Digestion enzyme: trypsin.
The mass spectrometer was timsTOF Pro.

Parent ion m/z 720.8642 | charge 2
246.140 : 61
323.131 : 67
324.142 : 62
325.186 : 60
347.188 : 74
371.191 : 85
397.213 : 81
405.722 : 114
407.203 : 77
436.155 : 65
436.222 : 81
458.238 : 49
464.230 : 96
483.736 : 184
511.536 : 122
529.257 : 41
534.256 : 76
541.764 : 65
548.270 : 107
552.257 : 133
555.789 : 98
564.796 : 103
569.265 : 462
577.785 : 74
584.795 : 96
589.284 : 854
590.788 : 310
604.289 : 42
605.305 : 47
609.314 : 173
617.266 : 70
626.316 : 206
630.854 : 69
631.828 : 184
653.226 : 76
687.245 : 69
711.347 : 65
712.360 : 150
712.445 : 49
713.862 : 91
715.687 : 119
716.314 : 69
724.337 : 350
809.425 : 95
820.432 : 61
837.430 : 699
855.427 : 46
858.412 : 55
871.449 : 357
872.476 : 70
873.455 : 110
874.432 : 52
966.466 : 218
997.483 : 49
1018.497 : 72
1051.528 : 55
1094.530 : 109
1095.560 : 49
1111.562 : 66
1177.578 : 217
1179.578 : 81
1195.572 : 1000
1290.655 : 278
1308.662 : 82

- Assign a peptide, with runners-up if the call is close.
  #1 RYSYPGIEQTLN - 0.99

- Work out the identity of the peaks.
  246.140  y2
347.188  y3
371.191  internal-IEQ
407.203  b3
483.736  b8++
552.257  b4-H2O
589.284  b10-H2O++
604.289  y5
626.316  internal-PGIEQT
712.360  parent-NH3++
724.337  b6
809.425  a7
837.430  b7
871.449  y8
966.466  b8
1094.530  b9
1177.578  b10-H2O
1195.572  b10
1290.655  b11-H2O
1308.662  b11

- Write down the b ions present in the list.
  b3, b6, b7, b8, b9, b10 and b11.